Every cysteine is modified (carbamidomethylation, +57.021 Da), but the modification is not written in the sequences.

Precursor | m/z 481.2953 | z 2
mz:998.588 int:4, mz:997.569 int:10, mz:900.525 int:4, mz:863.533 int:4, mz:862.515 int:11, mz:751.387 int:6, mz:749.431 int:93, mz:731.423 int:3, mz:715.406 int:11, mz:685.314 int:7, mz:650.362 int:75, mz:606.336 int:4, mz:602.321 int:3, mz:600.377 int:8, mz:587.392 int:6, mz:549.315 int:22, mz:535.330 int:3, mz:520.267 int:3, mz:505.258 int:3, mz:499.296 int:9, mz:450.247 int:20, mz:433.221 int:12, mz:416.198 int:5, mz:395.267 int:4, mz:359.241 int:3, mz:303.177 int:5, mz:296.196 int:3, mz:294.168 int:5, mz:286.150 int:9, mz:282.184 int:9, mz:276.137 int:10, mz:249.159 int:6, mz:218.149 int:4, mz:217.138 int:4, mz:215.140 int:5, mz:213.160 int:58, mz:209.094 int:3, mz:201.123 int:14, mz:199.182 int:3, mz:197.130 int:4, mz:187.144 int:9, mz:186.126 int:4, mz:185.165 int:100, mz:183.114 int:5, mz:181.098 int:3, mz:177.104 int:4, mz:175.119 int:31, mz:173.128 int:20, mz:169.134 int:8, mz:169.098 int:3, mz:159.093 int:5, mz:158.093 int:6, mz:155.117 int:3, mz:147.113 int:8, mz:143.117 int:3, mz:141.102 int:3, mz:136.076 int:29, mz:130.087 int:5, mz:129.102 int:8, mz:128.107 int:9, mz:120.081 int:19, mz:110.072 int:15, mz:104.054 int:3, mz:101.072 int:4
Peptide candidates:
1. VLVTVFQR 99%
Calculated monoisotopic mass: 960.5757 Da; Precursor error: +0.4 ppm; Matched intensity: 66%; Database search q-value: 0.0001; Measured neutral mass: 960.576 Da; Order not shown by the fragments: none
Identified fragments:
- 101.072: Imm-Q
- 120.081: Imm-F
- 158.093: y1-NH3
- 173.128: int VT-CO
- 175.119: y1
- 183.114: int VT-H2O
- 185.165: a2
- 201.123: int VT
- 213.160: b2
- 286.150: y2-NH3
- 303.177: y2
- 395.267: b4-H2O
- 433.221: y3-NH3
- 450.247: y3
- 549.315: y4
- 650.362: y5
- 731.423: y6-H2O
- 749.431: y6
- 862.515: y7

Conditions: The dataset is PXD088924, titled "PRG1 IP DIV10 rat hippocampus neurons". Sample origin: Rattus norvegicus. Proteins were digested with trypsin. Recorded on Q Exactive HF-X. Fragment m/z values are singly charged equivalents where a charge could be assigned, and as recorded otherwise.